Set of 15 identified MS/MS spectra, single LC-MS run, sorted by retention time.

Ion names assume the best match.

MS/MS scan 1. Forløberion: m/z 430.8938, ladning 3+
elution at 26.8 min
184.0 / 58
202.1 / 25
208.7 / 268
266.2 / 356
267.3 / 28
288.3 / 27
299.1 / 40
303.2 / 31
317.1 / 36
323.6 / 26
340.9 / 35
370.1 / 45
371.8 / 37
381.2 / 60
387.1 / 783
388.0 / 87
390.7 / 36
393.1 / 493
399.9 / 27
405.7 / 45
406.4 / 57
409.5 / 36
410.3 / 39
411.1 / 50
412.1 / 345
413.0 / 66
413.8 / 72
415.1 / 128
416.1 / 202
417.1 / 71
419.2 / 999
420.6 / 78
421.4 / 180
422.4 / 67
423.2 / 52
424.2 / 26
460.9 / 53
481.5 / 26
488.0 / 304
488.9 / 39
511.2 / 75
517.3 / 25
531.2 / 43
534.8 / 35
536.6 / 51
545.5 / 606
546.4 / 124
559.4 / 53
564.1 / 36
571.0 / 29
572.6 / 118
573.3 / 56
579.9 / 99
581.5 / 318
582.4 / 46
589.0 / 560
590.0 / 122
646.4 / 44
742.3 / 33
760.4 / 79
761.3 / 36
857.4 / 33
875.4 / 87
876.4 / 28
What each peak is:
  303.2 y2
  416.1 y3
  208.7 y3++
  531.2 y4
  266.2 y4++
  646.4 y5
  488.0 y8++
  545.5 y9++
  589.0 y10++
  393.1 y10+++
  202.1 b3
  317.1 b4
  517.3 b6
  760.4 b8
  875.4 b9
  572.6 b11++
  579.9 y10-H2O++
  299.1 b4-H2O
  412.1 y11+++ or b5-H2O
  417.1 y3 isotope
  761.3 b8 isotope
  876.4 b9 isotope
Candidate: GGSDLSKDDIRK
Match confidence: high, 99%

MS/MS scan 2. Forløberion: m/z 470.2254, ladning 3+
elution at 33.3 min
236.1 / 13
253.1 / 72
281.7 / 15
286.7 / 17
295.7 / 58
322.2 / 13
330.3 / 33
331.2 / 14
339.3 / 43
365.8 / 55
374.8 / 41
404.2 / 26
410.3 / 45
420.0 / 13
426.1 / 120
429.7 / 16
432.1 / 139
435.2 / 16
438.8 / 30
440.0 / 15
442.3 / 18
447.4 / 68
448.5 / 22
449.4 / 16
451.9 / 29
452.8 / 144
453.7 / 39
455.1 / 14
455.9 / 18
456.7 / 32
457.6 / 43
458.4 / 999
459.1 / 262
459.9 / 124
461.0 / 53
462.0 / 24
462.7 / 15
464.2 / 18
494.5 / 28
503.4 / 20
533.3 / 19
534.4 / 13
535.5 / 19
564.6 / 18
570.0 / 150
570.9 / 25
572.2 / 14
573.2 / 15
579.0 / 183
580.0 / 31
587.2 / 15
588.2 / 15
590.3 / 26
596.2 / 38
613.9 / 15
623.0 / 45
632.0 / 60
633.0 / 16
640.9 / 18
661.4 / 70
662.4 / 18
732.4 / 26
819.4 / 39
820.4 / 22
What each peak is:
  404.2 y3
  661.4 y5
  732.4 y6
  819.4 y7
  410.3 y7++
  579.0 y10++
  432.1 y11+++
  253.1 b2
  590.3 b5
  339.3 b6++
  374.8 b7++
  438.8 b8++
  503.4 b9++
  632.0 b11++
  570.0 y10-H2O++
  662.4 y5 isotope
  820.4 y7 isotope
Candidate: DHSLHSAQEWAK
Match confidence: high, 99%

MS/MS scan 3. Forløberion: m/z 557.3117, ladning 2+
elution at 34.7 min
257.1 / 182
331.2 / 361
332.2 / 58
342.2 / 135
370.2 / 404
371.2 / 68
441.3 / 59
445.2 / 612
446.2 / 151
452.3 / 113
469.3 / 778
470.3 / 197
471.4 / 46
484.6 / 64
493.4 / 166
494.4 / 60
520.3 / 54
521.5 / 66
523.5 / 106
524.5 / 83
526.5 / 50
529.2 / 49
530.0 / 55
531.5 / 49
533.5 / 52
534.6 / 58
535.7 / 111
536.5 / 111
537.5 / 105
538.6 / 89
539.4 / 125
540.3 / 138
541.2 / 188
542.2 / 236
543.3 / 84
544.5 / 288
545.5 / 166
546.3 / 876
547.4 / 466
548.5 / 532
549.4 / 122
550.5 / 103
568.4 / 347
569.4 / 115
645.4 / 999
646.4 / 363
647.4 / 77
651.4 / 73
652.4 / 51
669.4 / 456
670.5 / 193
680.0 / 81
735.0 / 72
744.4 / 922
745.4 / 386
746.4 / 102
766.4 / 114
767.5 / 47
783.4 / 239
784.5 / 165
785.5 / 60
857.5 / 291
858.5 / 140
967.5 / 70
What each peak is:
  331.2 y3
  445.2 y4
  546.3 y5
  645.4 y6
  744.4 y7
  857.5 y8
  493.4 y9++
  257.1 b3
  370.2 b4
  469.3 b5
  568.4 b6
  669.4 b7
  783.4 b8
  967.5 b10
  529.2 y5-NH3
  452.3 b5-NH3
  651.4 b7-H2O
  766.4 b8-NH3
  342.2 a4
  441.3 a5
  540.3 a6
  548.5 parent-H2O++
  371.2 b4 isotope
  446.2 y4 isotope
  470.3 b5 isotope
  569.4 b6 isotope
  646.4 y6 isotope
  670.5 b7 isotope
  745.4 y7 isotope
  767.5 b8-NH3 isotope
  858.5 y8 isotope
Candidate: AGQIVVTNPSK
Match confidence: fairly high, 90%

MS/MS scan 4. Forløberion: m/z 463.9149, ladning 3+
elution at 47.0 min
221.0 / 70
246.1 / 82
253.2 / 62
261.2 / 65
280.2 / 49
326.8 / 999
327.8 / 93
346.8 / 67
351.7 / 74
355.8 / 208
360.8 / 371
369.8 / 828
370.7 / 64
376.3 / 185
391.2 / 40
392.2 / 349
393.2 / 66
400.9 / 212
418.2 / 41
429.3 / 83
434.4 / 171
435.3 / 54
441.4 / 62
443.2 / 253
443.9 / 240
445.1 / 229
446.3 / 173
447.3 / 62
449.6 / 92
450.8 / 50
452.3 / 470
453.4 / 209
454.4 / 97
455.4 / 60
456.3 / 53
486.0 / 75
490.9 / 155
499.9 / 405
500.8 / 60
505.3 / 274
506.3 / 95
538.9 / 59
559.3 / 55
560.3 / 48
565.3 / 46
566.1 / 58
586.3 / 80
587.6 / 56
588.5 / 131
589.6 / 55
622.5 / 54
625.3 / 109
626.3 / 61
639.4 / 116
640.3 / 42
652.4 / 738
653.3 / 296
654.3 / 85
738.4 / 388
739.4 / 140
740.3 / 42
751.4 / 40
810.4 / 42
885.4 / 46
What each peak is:
  261.2 y2
  392.2 y3
  505.3 y4
  253.2 y4++
  652.4 y5
  326.8 y5++
  751.4 y6
  376.3 y6++
  639.4 b6
  738.4 b7
  369.8 b7++
  885.4 b8
  443.2 b8++
  499.9 b9++
  565.3 b10++
  622.5 b11++
  360.8 b7-H2O++
  434.4 b8-H2O++
  490.9 b9-H2O++
  393.2 y3 isotope
  506.3 y4 isotope
  640.3 b6 isotope
  653.3 y5 isotope
  739.4 b7 isotope
Candidate: IAHDTTVFLMNK
Match confidence: high, 99%

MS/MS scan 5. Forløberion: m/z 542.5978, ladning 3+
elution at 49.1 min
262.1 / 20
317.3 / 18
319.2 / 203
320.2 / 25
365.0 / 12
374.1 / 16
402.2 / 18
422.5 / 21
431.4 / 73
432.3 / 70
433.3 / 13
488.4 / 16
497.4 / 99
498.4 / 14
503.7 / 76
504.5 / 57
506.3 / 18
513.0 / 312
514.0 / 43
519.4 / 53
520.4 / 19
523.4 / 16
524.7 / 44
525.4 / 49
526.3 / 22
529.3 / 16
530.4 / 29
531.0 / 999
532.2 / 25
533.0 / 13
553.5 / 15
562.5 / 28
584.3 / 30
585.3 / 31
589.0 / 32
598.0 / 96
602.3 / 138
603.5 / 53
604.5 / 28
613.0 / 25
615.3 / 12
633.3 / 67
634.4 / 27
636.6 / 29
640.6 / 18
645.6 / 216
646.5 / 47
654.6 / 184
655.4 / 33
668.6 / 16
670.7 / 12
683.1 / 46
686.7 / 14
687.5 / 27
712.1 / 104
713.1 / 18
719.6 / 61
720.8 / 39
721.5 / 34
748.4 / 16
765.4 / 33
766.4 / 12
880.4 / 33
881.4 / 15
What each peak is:
  262.1 y2
  319.2 y3
  519.4 y5
  633.3 y6
  431.4 y8++
  513.0 y9++
  562.5 y10++
  602.3 b6
  765.4 b7
  880.4 b8
  497.4 b9++
  598.0 b11++
  654.6 b12++
  712.1 y13-H2O++
  584.3 b6-H2O
  585.3 b6-NH3
  645.6 b12-H2O++
  520.4 y5 isotope
  603.5 b6 isotope
  634.4 y6 isotope
  766.4 b7 isotope
  881.4 b8 isotope
Candidate: ANSETVYDLNSIGSR
Match confidence: high, 99%

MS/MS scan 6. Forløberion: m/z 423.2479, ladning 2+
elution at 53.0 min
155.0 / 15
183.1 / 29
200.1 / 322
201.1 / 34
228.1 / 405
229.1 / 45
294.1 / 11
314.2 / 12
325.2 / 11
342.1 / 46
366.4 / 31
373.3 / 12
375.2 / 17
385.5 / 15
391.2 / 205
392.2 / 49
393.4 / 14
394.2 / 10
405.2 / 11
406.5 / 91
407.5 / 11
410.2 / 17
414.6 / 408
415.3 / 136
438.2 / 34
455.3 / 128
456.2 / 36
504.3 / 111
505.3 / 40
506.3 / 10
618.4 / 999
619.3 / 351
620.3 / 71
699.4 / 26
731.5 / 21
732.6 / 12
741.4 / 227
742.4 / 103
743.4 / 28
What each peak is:
  294.1 y2
  391.2 y3
  504.3 y4
  618.4 y5
  731.5 y6
  366.4 y6++
  228.1 b2
  342.1 b3
  455.3 b4
  699.4 b6
  325.2 b3-NH3
  438.2 b4-NH3
  200.1 a2
  414.6 parent-H2O++
  392.2 y3 isotope
  456.2 b4 isotope
  505.3 y4 isotope
  619.3 y5 isotope
  732.6 y6 isotope
Candidate: NLNIPFK
Match confidence: high, 99%

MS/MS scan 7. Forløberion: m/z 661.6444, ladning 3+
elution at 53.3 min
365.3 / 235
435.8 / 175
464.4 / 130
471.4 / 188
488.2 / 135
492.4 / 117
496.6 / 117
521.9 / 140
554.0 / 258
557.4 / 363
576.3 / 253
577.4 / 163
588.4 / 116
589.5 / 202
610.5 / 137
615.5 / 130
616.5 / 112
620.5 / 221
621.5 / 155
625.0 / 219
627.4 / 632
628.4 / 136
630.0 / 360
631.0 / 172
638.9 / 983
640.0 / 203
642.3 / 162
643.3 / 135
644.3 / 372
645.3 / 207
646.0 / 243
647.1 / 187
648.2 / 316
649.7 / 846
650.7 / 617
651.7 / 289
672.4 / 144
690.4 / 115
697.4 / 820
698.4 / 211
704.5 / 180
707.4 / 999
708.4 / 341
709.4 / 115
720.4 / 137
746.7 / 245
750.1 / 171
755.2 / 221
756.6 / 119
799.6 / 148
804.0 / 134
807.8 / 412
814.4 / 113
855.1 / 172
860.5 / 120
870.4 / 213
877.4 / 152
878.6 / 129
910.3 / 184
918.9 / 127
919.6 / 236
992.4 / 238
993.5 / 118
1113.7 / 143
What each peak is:
  576.3 y5
  707.4 y6
  870.4 y7
  471.4 y8++
  649.7 y11++
  720.4 y13++
  799.6 y15++
  615.5 b7
  814.4 b9
  464.4 b10++
  521.9 b11++
  1113.7 b12
  557.4 b12++
  638.9 b13++
  704.5 b14++
  855.1 b17++
  918.9 b18++
  630.0 b13-H2O++
  708.4 y6 isotope
Candidate: VTNAGTAAQLDAYMDDAQK
Match confidence: high, 99%

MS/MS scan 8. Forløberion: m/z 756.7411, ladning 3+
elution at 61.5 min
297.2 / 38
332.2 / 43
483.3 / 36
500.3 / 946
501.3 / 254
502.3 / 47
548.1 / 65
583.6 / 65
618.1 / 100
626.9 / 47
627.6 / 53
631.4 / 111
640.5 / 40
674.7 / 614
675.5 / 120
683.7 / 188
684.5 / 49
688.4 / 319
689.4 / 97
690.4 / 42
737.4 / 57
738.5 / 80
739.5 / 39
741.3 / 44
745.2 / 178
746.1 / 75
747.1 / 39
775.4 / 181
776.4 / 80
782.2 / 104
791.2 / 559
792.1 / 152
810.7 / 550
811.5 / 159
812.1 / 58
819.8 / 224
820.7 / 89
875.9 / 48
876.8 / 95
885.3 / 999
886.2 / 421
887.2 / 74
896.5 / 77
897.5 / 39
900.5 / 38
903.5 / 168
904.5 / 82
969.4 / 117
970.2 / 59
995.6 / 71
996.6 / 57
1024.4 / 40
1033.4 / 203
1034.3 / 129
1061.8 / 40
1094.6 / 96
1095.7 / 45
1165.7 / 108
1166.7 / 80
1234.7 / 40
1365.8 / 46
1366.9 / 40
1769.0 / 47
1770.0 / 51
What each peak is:
  332.2 y3
  500.3 y5
  631.4 y6
  688.4 y7
  775.4 y8
  903.5 y9
  896.5 b9
  995.6 b10
  1094.6 b11
  548.1 b11++
  1165.7 b12
  583.6 b12++
  626.9 b13++
  1365.8 b14
  683.7 b14++
  791.2 b16++
  819.8 b17++
  1769.0 b18
  885.3 b18++
  969.4 b20++
  1033.4 b21++
  1061.8 b22++
  1234.7 b13-H2O
  618.1 b13-H2O++
  674.7 b14-H2O++
  738.5 b15-H2O++
  782.2 b16-H2O++
  810.7 b17-H2O++
  875.9 b18-H2O++
  501.3 y5 isotope
  689.4 y7 isotope
  776.4 y8 isotope
  897.5 b9 isotope
  904.5 y9 isotope
  996.6 b10 isotope
  1095.7 b11 isotope
  1166.7 b12 isotope
  1366.9 b14 isotope
  1770.0 b18 isotope
Candidate: IPSNVTNGIVVASIQSGMPAQGK
Match confidence: fairly high, 90%

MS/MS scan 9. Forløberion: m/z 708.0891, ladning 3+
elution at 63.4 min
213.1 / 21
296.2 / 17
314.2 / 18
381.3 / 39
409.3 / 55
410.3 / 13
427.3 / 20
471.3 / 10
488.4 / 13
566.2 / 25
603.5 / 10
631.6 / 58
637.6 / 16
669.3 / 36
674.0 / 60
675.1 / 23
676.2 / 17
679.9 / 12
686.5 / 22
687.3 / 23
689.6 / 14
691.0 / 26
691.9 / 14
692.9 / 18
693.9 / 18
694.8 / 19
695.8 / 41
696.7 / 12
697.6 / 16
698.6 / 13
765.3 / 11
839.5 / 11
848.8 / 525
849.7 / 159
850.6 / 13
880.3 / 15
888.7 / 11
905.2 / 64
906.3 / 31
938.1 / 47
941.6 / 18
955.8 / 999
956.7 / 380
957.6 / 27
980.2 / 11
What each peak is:
  686.5 y12++
  848.8 y16++
  566.2 y16+++
  905.2 y17++
  955.8 y18++
  213.1 b2
  427.3 b4
Candidate: VITLPAGVEIINKDNVVTVK
Match confidence: fairly high, 90%

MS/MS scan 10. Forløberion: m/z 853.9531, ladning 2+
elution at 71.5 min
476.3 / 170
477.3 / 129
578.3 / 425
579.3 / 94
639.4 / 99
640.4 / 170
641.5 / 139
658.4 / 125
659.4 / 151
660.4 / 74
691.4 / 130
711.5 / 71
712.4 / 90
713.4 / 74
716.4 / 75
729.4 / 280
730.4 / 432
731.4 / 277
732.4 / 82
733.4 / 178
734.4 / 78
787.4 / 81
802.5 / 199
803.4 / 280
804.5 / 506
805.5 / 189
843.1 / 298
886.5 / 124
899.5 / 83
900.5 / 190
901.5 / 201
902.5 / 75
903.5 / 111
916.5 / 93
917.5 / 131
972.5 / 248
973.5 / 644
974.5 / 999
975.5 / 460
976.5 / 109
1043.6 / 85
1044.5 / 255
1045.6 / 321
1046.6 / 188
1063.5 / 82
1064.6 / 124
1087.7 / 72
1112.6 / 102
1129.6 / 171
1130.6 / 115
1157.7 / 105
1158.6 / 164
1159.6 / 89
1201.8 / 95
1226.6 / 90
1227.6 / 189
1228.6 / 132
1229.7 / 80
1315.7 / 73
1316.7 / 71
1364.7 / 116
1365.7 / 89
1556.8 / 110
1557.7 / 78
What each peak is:
  578.3 y5
  691.4 y6
  804.5 y7
  917.5 y8
  974.5 y9
  1087.7 y10
  1201.8 y11
  1364.7 y12
  733.4 b6
  903.5 b8
  1129.6 b10
  787.4 y7-NH3
  899.5 y8-H2O
  900.5 y8-NH3
  730.4 y13-H2O++
  716.4 b6-NH3
  886.5 b8-NH3
  1112.6 b10-NH3
  579.3 y5 isotope
  734.4 b6 isotope
  805.5 y7 isotope
  975.5 y9 isotope
  1130.6 b10 isotope
  1365.7 y12 isotope
Candidate: NDIYNLGILISQESK
Match confidence: high, 99%

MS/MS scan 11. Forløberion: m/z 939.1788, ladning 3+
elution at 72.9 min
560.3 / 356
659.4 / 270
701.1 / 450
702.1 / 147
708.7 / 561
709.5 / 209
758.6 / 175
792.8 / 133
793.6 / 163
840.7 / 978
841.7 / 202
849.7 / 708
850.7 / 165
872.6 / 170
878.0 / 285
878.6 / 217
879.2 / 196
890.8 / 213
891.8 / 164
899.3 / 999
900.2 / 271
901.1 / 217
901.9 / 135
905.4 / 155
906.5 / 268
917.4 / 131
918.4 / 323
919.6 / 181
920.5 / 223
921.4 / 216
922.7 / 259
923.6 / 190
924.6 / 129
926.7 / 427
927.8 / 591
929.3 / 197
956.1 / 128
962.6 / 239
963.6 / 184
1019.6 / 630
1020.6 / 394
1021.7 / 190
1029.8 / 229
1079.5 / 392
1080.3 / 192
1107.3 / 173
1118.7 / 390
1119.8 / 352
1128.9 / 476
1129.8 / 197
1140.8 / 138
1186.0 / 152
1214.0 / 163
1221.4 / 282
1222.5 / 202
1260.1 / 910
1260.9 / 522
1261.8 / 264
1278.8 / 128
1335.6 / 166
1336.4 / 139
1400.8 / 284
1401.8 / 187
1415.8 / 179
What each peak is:
  560.3 y5
  659.4 y6
  758.6 y7
  905.4 y8
  962.6 y9
  1019.6 y10
  1118.7 y11
  1415.8 y14
  708.7 y14++
  1260.1 y24++
  1400.8 b13
  701.1 b13++
  849.7 b16++
  899.3 b17++
  927.8 b18++
  1029.8 b20++
  1079.5 b21++
  1128.9 b22++
  1186.0 b23++
  1221.4 b24++
  1335.6 b26++
  878.6 a9
  963.6 y9 isotope
  1020.6 y10 isotope
  1401.8 b13 isotope
Candidate: LALPNGQLVEHIDPSIVGGFVVNANNK
Match confidence: high, 99%

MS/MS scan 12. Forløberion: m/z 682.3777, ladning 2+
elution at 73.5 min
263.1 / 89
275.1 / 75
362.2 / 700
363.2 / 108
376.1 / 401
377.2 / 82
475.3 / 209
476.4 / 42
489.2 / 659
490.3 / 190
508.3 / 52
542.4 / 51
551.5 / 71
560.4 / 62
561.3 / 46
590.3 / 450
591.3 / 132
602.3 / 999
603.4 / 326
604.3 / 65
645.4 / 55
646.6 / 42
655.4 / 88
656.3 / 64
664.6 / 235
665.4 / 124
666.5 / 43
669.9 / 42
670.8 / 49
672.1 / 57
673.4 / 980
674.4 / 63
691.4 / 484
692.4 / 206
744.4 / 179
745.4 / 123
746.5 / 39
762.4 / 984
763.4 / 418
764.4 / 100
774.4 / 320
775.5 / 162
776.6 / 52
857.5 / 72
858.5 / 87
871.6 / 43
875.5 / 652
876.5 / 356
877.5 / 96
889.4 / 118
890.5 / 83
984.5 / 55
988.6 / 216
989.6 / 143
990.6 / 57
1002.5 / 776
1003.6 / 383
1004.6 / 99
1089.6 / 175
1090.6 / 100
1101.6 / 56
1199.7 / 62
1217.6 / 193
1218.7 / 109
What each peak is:
  275.1 y2
  362.2 y3
  475.3 y4
  590.3 y5
  691.4 y6
  762.4 y7
  875.5 y8
  988.6 y9
  1101.6 y10
  551.5 y10++
  263.1 b2
  376.1 b3
  489.2 b4
  602.3 b5
  774.4 b7
  889.4 b8
  1002.5 b9
  1089.6 b10
  1217.6 b11
  744.4 y7-H2O
  857.5 y8-H2O
  858.5 y8-NH3
  542.4 y10-H2O++
  655.4 b6-H2O
  984.5 b9-H2O
  1199.7 b11-H2O
  645.4 a6
  363.2 y3 isotope
  377.2 b3 isotope
  476.4 y4 isotope
  490.3 b4 isotope
  591.3 y5 isotope
  603.4 b5 isotope
  692.4 y6 isotope
  763.4 y7 isotope
  775.5 b7 isotope
  876.5 y8 isotope
  890.5 b8 isotope
  989.6 y9 isotope
  1003.6 b9 isotope
  1090.6 b10 isotope
  1218.7 b11 isotope
Candidate: DFLLIATDLSQK
Match confidence: high, 99%

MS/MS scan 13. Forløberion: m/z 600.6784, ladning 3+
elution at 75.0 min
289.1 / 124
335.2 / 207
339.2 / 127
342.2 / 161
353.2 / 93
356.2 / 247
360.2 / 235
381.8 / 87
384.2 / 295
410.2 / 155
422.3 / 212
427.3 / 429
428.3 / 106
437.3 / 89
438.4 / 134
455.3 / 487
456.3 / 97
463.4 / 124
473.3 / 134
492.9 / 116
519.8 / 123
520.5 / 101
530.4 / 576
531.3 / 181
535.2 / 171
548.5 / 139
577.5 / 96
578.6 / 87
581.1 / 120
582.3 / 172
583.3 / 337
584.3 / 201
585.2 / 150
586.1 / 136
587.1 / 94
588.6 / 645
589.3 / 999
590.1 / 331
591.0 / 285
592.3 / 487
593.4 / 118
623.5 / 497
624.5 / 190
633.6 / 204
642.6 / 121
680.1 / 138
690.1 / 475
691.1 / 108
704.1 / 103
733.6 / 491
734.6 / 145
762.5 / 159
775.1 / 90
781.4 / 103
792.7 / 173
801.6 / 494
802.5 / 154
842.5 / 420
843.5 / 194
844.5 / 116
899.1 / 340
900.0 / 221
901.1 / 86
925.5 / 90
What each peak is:
  335.2 y3
  422.3 y4
  535.2 y5
  592.3 y6
  762.5 y8
  381.8 y8++
  925.5 y9
  463.4 y9++
  801.6 y15++
  438.4 b8++
  519.8 b9++
  548.5 b10++
  633.6 b12++
  690.1 b13++
  733.6 b14++
  593.4 y6 isotope
Candidate: VVISLTYVYGIGLSTSK
Match confidence: high, 99%

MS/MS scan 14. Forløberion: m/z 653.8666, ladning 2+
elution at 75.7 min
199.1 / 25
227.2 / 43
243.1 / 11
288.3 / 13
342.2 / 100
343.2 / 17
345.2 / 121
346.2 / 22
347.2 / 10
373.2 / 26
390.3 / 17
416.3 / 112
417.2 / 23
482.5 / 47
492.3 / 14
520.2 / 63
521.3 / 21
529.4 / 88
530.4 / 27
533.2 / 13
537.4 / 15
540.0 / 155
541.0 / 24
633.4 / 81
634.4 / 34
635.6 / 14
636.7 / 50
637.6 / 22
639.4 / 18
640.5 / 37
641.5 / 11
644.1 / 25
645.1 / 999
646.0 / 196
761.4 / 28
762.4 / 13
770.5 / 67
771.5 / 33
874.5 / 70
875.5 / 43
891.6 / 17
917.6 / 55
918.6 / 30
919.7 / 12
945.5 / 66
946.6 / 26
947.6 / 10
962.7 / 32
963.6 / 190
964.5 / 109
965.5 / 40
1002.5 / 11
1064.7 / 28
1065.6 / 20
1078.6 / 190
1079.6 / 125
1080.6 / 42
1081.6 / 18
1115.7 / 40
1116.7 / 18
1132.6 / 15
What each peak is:
  288.3 y2
  345.2 y3
  416.3 y4
  529.4 y5
  770.5 y7
  917.6 y8
  1064.7 y9
  243.1 b2
  390.3 b3
  962.7 b8
  1132.6 b10
  640.5 y6-NH3
  373.2 b3-NH3
  520.2 b4-NH3
  633.4 b5-NH3
  761.4 b6-NH3
  874.5 b7-NH3
  945.5 b8-NH3
  1115.7 b10-NH3
  645.1 parent-H2O++
  417.2 y4 isotope
  521.3 b4-NH3 isotope
  530.4 y5 isotope
  634.4 b5-NH3 isotope
  641.5 y6-NH3 isotope
  762.4 b6-NH3 isotope
  771.5 y7 isotope
  875.5 b7-NH3 isotope
  918.6 y8 isotope
  946.6 b8-NH3 isotope
  1065.6 y9 isotope
  1116.7 b10-NH3 isotope
Candidate: QNFFLQIAGLR
Match confidence: high, 99%

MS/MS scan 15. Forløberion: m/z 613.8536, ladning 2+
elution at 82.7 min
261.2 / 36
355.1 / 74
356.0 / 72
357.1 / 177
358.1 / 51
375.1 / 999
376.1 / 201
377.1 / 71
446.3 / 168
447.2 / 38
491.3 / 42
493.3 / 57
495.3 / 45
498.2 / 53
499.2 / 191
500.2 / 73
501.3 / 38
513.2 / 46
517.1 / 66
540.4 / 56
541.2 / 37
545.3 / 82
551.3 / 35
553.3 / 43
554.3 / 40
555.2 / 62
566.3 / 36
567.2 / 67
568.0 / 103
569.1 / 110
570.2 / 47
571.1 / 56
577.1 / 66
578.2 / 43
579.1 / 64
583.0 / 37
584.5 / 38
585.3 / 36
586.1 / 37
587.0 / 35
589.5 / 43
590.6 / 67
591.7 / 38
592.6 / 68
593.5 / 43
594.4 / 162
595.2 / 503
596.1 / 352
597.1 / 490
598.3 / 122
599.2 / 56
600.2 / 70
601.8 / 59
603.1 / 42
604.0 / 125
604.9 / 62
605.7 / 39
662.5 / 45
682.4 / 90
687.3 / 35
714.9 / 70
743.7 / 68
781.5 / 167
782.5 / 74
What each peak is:
  375.1 y3
  446.3 y4
  545.3 y5
  687.3 y7
  540.4 b5
  682.4 b7
  781.5 b8
  376.1 y3 isotope
  447.2 y4 isotope
Candidate: IAELLAAVAENL
Match confidence: fairly high, 90%

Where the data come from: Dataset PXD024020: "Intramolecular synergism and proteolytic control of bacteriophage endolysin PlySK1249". The study covers Streptococcus agalactiae FSL S3-026 and Streptococcus dysgalactiae subsp. equisimilis SK1249. The protein sample was treated with trypsin for digestion. The fragment scans are low resolution (about ±0.5 m/z).